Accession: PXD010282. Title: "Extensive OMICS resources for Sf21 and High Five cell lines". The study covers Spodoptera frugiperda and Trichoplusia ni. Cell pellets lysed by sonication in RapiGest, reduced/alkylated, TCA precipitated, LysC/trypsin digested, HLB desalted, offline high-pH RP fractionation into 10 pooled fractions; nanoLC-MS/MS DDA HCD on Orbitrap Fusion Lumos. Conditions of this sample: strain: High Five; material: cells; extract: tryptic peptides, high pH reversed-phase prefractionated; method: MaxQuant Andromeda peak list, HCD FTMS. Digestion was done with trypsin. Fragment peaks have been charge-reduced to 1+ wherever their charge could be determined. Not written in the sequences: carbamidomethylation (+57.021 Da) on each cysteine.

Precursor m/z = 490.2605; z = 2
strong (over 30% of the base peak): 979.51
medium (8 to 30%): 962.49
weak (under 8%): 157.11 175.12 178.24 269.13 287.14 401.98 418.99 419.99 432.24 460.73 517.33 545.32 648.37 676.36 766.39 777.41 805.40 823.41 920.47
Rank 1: RGFALMER
Probability correct: 0.99
Chemical formula: C42H70N14O11S | Matched intensity: 80% | Cleavages seen: 6 of 7 | Neutral mass: 978.506 Da
Fragment ions:
175.12	y1 +R
766.39	y6
823.41	y7 +G
432.24	b4
545.32	b5 +L
676.36	b6 +M
805.40	b7 +E
157.11	y1-H2O
287.14	y2-NH3
517.33	a5
648.37	a6
777.41	a7
979.51	precursor